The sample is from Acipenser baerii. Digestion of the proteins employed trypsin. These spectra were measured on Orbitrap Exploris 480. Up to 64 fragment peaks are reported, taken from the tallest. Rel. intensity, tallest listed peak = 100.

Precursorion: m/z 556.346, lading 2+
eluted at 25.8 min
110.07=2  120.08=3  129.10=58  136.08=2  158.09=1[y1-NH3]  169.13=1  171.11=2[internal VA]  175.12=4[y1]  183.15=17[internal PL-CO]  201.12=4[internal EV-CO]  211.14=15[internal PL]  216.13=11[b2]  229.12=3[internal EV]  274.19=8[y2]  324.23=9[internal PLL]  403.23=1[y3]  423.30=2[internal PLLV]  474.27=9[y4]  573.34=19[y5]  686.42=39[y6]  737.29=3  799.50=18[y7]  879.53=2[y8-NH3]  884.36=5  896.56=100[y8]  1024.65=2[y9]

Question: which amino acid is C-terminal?
Arginine [R].

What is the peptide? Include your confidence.
SKPLLVAEVR, confident

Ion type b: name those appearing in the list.
b2.

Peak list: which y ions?
y1, y2, y3, y4, y5, y6, y7, y8 and y9.